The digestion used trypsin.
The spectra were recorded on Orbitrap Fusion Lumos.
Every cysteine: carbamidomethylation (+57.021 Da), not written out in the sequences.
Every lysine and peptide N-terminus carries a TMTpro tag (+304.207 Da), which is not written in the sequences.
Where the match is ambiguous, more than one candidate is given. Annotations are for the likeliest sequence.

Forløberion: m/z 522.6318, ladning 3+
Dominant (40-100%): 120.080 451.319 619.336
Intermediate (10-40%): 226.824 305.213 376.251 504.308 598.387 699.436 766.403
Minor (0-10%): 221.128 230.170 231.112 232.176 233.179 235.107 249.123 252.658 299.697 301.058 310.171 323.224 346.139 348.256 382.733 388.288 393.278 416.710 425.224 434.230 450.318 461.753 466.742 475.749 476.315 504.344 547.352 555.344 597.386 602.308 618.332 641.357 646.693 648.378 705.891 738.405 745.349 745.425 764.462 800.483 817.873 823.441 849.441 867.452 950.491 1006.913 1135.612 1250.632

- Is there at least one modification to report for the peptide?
  No, nothing to report.

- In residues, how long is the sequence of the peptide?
  8 residues.

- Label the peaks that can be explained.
  - y(1), 451.32
- y(2), 598.39
- y(2)(2+), 299.70
- y(3), 699.44
- y(4), 800.48
- b(1), 376.25
- b(2), 504.31
- b(3), 619.34
- b(4), 766.40
- b(5), 867.45
- b(3)-NH3, 602.31
- b(5)-H2O, 849.44
- b(6)-H2O, 950.49
- a(1), 348.26
- a(2), 476.32
- a(4), 738.41
- internal FT-CO, 221.13
- internal FT-H2O, 231.11
- internal FT, 249.12
- imm. F, 120.08
- intact tag, 305.21

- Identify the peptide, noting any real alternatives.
  #1 AQDFTTFK: 0.99

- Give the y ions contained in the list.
  y1, y2, y3 and y4.

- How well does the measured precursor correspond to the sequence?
  Expected m/z 522.6322; deviation -0.7 ppm.

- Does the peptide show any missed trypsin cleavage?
  Missed sites: 0.